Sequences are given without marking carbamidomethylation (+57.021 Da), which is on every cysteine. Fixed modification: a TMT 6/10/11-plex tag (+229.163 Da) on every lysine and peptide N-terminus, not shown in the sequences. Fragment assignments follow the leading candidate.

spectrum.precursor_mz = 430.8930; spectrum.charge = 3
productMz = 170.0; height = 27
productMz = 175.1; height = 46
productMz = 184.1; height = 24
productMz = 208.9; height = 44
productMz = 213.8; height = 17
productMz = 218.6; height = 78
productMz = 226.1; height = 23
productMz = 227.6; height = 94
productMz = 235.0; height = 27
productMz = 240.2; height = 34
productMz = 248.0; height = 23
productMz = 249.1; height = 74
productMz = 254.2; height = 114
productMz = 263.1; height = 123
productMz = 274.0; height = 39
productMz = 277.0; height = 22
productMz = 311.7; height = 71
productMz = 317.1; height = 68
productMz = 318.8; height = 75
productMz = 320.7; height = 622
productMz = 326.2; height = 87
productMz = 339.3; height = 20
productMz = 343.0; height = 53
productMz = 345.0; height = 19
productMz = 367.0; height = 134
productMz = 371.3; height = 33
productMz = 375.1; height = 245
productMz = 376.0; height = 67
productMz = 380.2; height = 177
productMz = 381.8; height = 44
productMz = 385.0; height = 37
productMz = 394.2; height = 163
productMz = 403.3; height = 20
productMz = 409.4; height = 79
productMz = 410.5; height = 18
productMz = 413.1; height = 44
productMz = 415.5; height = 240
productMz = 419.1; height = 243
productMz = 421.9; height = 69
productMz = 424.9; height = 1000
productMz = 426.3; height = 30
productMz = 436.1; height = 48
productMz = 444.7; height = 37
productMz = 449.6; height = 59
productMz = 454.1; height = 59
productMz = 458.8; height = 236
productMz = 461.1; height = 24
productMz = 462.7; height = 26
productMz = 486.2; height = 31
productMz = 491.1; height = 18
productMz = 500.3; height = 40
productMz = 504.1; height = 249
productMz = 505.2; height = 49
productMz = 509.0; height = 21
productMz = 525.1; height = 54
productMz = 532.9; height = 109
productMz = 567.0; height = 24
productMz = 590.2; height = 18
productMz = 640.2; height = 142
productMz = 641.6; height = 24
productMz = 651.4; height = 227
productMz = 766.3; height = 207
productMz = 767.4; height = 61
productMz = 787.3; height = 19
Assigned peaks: 175.1 = y1, 227.6 = b2^2, 263.1 = b3^2, 274.0 = y2, 320.7 = b4^2, 326.2 = y5^2, 367.0 = b1, 375.1 = y3, 376.0 = y3 iso1, 394.2 = b5^2, 419.1 = y7^2, 424.9 = p-18^3, 454.1 = b2, 458.8 = b6^2, 462.7 = y8^2, 486.2 = y4-18, 504.1 = y4, 505.2 = y4 iso1, 640.2 = b4, 766.3 = y6, 767.4 = y6 iso1, 787.3 = b5
Assignment: HSADFETVR
Confidence: firm
Error: +0.4 ppm

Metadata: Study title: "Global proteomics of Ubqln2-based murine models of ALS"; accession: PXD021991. Species listed for the study: Homo sapiens and Mus musculus. Conditions of this sample: material: hippocampus; tmt channels: Ubqln2 knockout and wild type littermates mixed; method: TMT10-plex SPS-MS3, Orbitrap Fusion; fraction: 7. Enzyme used for proteolysis: trypsin. Dissociation method: CID. The fragment scans are low resolution (about ±0.5 m/z).